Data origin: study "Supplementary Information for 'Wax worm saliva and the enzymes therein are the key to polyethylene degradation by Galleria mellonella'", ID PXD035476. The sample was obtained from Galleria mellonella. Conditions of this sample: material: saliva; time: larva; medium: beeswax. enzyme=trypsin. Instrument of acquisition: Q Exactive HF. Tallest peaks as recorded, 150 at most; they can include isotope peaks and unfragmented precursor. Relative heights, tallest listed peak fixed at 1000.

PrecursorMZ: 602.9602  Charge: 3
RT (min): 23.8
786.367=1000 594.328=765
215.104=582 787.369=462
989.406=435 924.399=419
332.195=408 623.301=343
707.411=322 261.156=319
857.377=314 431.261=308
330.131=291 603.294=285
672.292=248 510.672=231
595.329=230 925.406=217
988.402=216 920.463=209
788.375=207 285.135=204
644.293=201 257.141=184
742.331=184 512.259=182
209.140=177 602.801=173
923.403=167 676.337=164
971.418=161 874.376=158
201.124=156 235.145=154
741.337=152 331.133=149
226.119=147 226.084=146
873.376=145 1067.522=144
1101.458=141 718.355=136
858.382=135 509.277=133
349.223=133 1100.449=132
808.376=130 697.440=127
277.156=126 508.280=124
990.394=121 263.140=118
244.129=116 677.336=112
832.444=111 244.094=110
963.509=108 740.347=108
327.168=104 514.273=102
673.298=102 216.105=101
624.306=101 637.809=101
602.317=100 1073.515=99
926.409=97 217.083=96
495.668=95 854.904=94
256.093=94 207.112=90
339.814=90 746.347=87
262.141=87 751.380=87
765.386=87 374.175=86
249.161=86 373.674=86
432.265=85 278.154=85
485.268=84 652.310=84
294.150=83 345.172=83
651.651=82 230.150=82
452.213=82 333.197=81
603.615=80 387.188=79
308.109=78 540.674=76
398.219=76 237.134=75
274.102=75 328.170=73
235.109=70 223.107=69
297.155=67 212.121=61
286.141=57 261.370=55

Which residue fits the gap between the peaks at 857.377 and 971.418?
Delta = 114.041; match: asparagine (N) (residue mass 114.043).

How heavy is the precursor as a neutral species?
The neutral mass is 1805.859 Da, from (m/z − 1.00728) × 3.

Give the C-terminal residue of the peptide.
K, lysine.

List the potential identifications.
  GVAHFC(+57.02)GQNEIYVANK: confident

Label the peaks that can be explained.
y2 (261.156), y3 (332.195), y4 (431.261), y5 (594.328), y6 (707.411), b5 (512.259), b6 (672.292), b8 (857.377), b9 (971.418), b10 (1100.449), y2-NH3 (244.129), y3 M+1 (333.197), y4 M+1 (432.265), y5 M+1 (595.329), b6 M+1 (673.298), b8 M+1 (858.382), b10 M+1 (1101.458)

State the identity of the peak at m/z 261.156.
The ion at m/z 261.156 is y2, corresponding to the last 2 residues (NK), charge 1+.

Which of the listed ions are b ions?
b5, b6, b8, b9 and b10.

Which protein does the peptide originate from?
Ommochrome-binding protein-like (LOC113522440, A0A6J1X8M7), residues 262 to 277.